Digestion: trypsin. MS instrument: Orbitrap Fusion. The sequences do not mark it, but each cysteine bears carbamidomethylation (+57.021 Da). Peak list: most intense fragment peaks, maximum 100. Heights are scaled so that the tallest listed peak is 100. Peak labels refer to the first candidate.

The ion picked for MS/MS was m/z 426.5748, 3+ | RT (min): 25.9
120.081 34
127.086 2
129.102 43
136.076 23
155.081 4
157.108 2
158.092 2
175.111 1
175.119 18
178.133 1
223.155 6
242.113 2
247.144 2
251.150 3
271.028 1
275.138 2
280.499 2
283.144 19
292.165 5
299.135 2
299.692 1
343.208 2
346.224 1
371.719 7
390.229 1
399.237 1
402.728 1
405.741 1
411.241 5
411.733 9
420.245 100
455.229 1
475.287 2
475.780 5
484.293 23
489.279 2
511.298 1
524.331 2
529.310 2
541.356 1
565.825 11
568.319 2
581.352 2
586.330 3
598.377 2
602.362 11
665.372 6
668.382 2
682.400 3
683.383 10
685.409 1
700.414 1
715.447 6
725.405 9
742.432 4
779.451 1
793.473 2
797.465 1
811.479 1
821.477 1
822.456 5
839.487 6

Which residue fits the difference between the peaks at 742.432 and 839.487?
The gap amounts to 97.055; the matching residue is proline (P) at residue mass 97.053.

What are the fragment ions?
y8²⁺ = 420.245; imm(F) = 120.081; y9²⁺ = 484.293; imm(Y) = 136.076; a2 = 283.144; y1 = 175.119; y10²⁺ = 565.825; y8-NH3²⁺ = 411.733; y7-NH3 = 725.405; y7²⁺ = 371.719; y8 = 839.487; y8-NH3 = 822.456; YK internal = 292.165; a3 = 411.241; y9-NH3²⁺ = 475.780; PG internal = 155.081; y7 = 742.432; y9-H2O²⁺ = 475.287; y5-NH3 = 581.352; y6²⁺ = 343.208; y8³⁺ = 280.499; y5 = 598.377; y4-NH3 = 524.331; PGS internal = 242.113; y6-NH3 = 668.382; PGSG internal = 299.135; PG-CO internal = 127.086; y1-NH3 = 158.092; y1-H2O = 157.108; y5²⁺ = 299.692; y8-H2O = 821.477; y6 = 685.409; y4 = 541.356

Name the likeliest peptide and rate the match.
FYKPGSGPLRR, probability 99%